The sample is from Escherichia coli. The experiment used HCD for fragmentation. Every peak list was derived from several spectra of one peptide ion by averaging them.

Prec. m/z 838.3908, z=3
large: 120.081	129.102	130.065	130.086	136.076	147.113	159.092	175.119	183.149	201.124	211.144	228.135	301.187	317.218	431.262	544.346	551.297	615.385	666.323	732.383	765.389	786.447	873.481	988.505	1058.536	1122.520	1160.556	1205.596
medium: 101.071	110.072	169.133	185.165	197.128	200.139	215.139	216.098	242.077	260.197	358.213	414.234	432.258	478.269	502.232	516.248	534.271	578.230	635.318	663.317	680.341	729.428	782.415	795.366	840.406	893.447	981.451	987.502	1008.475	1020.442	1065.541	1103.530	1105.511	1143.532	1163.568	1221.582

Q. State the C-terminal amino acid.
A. Lysine, i.e. K.

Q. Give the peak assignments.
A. [(147.113, "y1"), (260.197, "y2"), (317.218, "y3"), (431.262, "y4"), (544.346, "y5"), (615.385, "y6"), (729.428, "y7"), (786.447, "y8"), (873.481, "y9"), (988.505, "y10"), (1103.530, "y11"), (1160.556, "y12"), (680.341, "b6"), (795.366, "b7"), (981.451, "b8"), (129.102, "y1-H2O"), (130.086, "y1-NH3"), (414.234, "y4-NH3"), (1143.532, "y12-NH3"), (516.248, "b5-NH3"), (663.317, "b6-NH3"), (200.139, "IN-CO internal"), (216.098, "TN internal"), (228.135, "IN internal"), (120.081, "imm F"), (159.092, "imm W"), (432.258, "y4 M+1")]

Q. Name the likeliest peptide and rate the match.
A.
  IGFTNFDWGSDLGDDSGNAINGIK | 99%

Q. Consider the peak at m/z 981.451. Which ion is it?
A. The annotation at m/z 981.451 is b8, which stands for the first 8 residues (IGFTNFDW), charge 1+.

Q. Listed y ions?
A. y1, y2, y3, y4, y5, y6, y7, y8, y9, y10, y11 and y12.